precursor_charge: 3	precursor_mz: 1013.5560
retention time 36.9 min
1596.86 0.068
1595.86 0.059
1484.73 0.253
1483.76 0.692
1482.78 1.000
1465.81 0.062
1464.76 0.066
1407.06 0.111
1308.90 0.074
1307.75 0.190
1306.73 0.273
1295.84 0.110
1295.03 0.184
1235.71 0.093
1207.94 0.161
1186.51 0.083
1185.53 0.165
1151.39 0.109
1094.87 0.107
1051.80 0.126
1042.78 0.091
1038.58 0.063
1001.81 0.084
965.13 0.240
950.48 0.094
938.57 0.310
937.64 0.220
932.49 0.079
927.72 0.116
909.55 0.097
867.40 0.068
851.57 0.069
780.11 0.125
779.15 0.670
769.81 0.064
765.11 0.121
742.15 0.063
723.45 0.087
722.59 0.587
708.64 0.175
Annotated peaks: y9 937.64, y10 1038.58, y11 1185.53, y14 1482.78, y14++ 742.15, y15 1595.86, y16++ 867.40, y21++ 1094.87, y22++ 1151.39, y23++ 1207.94, y24++ 1295.03, y25+++ 909.55, y26++ 1407.06, b7 851.57, b8 950.48, b11 1235.71, b12 1306.73, b13++ 722.59, b14++ 779.15, b17++ 927.72, b19++ 1051.80, b27+++ 965.13, y14-H2O 1464.76, b14-H2O++ 769.81, b19-H2O++ 1042.78, y11 isotope 1186.51, b12 isotope 1307.75, y14-H2O isotope 1465.81, y14 isotope 1483.76, y15 isotope 1596.86
Proposed peptide: LLSHC(+71.04)LLVTLAAHLPAEFTPAVHASLDK (prob. 85%)
Mods: propionamide on C5 | Formula: C139H224N36O38S | Theoretical neutral mass: 3037.6423 Da | Bonds covered: 15 of 27 | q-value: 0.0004 | Protein match: Hemoglobin subunit alpha (HBA1, P69905) | Taxon: Homo sapiens | Precursor neutral mass: 3037.646 Da

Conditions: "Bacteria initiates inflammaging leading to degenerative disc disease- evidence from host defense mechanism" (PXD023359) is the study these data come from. The sample was sourced from Homo sapiens. Sample details: clinical group: herniated disc. Enzyme used for proteolysis: trypsin. The fragmentation method was CID, and the measurements were made on LTQ Orbitrap Velos. Fragments were measured at unit resolution, so match them within 0.5 m/z.